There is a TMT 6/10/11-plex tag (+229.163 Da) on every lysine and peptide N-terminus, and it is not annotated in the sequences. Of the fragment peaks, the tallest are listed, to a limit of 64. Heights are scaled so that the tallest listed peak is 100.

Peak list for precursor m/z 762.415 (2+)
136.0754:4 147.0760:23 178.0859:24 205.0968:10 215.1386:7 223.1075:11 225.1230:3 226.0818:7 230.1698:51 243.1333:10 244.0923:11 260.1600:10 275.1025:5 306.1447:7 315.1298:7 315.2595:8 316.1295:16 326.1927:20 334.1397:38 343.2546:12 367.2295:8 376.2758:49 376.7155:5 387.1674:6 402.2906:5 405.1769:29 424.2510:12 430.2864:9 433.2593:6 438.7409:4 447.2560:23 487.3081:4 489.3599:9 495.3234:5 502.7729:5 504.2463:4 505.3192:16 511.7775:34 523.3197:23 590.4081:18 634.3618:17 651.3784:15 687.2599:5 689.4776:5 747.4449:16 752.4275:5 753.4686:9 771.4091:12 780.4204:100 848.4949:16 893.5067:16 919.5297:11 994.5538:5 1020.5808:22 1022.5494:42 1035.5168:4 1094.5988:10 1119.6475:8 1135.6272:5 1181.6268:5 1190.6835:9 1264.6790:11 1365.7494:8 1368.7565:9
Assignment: HGVQELEIELQ
Probability correct: 99%
Next best: nothing close
Elemental formula: C64[13C]4H111N16[15N]O22; Monoisotopic mass: 1522.8194 Da; Matched intensity: 44%; Cleavages seen: 10 of 10; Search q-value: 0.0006; Source protein: Keratin, type I cytoskeletal 9 (KRT9, P35527); Location: 375-385; Protein's organism: Homo sapiens; Observed mass: 1522.815 Da; Cleavage: one end was not made by the enzyme; Order not shown by the fragments: none
Ions assigned:
136.0754 4 unassigned
147.0760 23 y1
178.0859 24 unassigned
205.0968 10 unassigned
215.1386 7 unassigned
223.1075 11 unassigned
225.1230 3 unassigned
226.0818 7 unassigned
230.1698 51 tag ion
243.1333 10 y2-NH3
244.0923 11 unassigned
260.1600 10 y2
275.1025 5 unassigned
306.1447 7 unassigned
315.1298 7 unassigned
315.2595 8 unassigned
316.1295 16 unassigned
326.1927 20 unassigned
334.1397 38 unassigned
343.2546 12 unassigned
367.2295 8 b1
376.2758 49 unassigned
376.7155 5 unassigned
387.1674 6 unassigned
402.2906 5 unassigned
405.1769 29 unassigned
424.2510 12 b2
430.2864 9 unassigned
433.2593 6 unassigned
438.7409 4 b6-NH3^2+
447.2560 23 b6^2+
487.3081 4 unassigned
489.3599 9 unassigned
495.3234 5 a3
502.7729 5 b7-H2O^2+
504.2463 4 unassigned
505.3192 16 unassigned
511.7775 34 b7^2+
523.3197 23 b3
590.4081 18 unassigned
634.3618 17 unassigned
651.3784 15 b4
687.2599 5 unassigned
689.4776 5 unassigned
747.4449 16 unassigned
752.4275 5 a5
753.4686 9 unassigned
771.4091 12 unassigned
780.4204 100 b5
848.4949 16 unassigned
893.5067 16 b6
919.5297 11 unassigned
994.5538 5 a7
1020.5808 22 unassigned
1022.5494 42 b7
1035.5168 4 unassigned
1094.5988 10 unassigned
1119.6475 8 unassigned
1135.6272 5 b8
1181.6268 5 unassigned
1190.6835 9 unassigned
1264.6790 11 b9
1365.7494 8 unassigned
1368.7565 9 unassigned

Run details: The origin of the sample is Canis lupus familiaris. Experimental condition: strain: MDCK-II. Digestion enzyme: trypsin. Acquisition instrument: Orbitrap Fusion Lumos.